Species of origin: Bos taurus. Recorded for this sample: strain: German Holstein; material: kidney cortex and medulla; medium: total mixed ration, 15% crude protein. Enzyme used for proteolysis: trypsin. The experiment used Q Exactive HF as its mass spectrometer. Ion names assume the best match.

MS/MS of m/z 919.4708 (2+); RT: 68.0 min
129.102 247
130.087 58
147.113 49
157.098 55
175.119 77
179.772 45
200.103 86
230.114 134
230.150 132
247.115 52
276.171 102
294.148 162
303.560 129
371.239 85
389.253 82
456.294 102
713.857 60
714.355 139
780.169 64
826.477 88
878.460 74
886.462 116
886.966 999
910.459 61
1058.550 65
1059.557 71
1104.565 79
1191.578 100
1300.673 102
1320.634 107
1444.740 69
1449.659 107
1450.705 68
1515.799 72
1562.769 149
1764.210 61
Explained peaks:
y1 175.119
y4 456.294
y7 826.477
y9 1104.565
y10 1191.578
y11 1320.634
y12 1449.659
y13 1562.769
b2 276.171
b3 389.253
b3-H2O 371.239
precursor-H2O^2 910.459
Best candidate: FKLEESYDLQEPLAR 99%
PTMs: none; Theoretical neutral mass: 1836.9258 Da; Bond coverage: 8 of 14; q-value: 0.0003; Organism: Bos taurus; Observed mass: 1836.927 Da